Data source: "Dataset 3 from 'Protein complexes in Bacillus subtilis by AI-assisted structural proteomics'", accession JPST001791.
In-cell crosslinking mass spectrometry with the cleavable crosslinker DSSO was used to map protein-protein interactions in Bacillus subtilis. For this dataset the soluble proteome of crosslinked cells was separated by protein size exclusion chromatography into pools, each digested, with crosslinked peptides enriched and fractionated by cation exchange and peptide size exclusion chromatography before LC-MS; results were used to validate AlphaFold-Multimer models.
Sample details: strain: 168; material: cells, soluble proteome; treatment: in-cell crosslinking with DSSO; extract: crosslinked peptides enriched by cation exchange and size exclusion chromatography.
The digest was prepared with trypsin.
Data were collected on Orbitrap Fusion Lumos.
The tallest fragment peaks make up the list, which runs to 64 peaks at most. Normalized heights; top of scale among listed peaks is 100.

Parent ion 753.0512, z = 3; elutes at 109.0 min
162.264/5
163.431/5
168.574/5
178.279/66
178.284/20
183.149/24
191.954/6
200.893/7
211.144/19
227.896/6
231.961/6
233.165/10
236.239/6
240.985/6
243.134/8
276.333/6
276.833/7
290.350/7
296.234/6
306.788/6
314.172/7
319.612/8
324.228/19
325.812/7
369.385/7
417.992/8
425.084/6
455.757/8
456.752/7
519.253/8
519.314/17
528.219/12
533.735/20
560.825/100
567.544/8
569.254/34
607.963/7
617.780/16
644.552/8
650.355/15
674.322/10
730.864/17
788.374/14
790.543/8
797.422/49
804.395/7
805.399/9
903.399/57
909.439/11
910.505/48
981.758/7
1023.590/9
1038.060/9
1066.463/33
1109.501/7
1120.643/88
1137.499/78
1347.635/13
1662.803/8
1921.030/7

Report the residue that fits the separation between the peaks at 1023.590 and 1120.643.
It works out to 97.053, which fits proline (P) (residue mass 97.053).

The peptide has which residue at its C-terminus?
Lysine (K).

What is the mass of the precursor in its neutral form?
2256.132 Da, obtained as 3 × (m/z − 1.00728).

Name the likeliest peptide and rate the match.
* DHFQFLDYAPILFMSALTK: 99%

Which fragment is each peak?
560.825 = y10²⁺, 1120.643 = y10, 1137.499 = b9, 903.399 = b7, 797.422 = y7, 910.505 = y8, 569.254 = b9²⁺, 1066.463 = b8, 183.149 = PI-CO internal, 533.735 = b8²⁺, 211.144 = PI internal, 324.228 = PIL internal, 519.314 = y5, 730.864 = b12²⁺, 617.780 = b10²⁺, 650.355 = y6, 788.374 = b6, 1347.635 = b11, 528.219 = b4, 674.322 = b11²⁺, 1023.590 = y9, 455.757 = y8²⁺, 1109.501 = a9, 804.395 = b13²⁺

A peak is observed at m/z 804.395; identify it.
The peak at m/z 804.395 is assigned to b13²⁺, which represents the first 13 residues (DHFQFLDYAPILF), charge 2+.

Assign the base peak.
m/z 560.825 is due to y10²⁺, that is, the last 10 residues (PILFMSALTK), charge 2+.

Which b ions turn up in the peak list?
b4, b6, b7, b8, b9, b10, b11, b12 and b13.